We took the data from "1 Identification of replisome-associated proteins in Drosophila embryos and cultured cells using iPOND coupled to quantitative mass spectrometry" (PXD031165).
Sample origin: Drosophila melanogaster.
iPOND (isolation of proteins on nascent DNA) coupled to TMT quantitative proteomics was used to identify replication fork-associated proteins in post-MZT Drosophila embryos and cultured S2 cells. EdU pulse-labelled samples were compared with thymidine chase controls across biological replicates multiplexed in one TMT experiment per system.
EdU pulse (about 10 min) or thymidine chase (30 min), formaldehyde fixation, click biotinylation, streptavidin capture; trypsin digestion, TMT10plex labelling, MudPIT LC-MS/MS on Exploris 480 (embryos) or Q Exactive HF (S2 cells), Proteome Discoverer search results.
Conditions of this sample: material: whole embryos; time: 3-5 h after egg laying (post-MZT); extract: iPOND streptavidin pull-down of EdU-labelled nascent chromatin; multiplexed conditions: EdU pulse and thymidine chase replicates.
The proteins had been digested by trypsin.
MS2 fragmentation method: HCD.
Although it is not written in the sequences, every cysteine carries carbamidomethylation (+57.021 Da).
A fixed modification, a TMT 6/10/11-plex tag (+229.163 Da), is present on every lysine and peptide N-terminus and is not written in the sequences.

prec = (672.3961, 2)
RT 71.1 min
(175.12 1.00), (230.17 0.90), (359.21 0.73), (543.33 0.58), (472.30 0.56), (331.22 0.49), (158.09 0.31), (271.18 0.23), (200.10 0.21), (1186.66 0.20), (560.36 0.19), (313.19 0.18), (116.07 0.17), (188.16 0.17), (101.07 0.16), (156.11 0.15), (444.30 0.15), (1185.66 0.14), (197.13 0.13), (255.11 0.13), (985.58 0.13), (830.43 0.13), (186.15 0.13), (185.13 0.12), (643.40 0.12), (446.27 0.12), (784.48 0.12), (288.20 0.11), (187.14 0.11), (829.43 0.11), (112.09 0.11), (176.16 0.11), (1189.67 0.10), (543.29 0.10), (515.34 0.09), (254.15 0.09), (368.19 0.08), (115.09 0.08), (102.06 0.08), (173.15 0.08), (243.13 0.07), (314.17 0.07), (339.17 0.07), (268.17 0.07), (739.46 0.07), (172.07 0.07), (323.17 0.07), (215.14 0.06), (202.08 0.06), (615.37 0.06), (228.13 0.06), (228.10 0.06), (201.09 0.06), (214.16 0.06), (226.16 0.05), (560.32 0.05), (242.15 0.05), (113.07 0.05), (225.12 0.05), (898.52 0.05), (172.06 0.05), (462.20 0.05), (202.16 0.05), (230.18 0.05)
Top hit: ELAQLNGTLR
Match confidence: very strong, 99%
Not ruled out: none
Calculated monoisotopic mass: 1342.7772 Da | Matched intensity: 69% | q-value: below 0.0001 | Order not shown by the fragments: Q4-L5, G7-T8
Ions assigned: 175.12 -> y1, 288.20 -> y2, 446.27 -> y4, 560.32 -> y5, 985.58 -> y9, 359.21 -> b1, 472.30 -> b2, 543.33 -> b3, 784.48 -> b5, 898.52 -> b6, 158.09 -> y1-NH3, 271.18 -> y2-NH3, 543.29 -> y5-NH3, 331.22 -> a1, 444.30 -> a2, 515.34 -> a3, 172.07 -> internal-NG, 185.13 -> internal-LA, 187.14 -> internal-TL-CO, 197.13 -> internal-TL-H2O, 200.10 -> internal-AQ, 214.16 -> internal-QL-CO, 215.14 -> internal-TL, 228.13 -> internal-LN, 242.15 -> internal-QL, 313.19 -> internal-LAQ, 101.07 -> immonium Q, 102.06 -> immonium E, 112.09 -> immonium R-NH3, 230.17 -> cleaved tag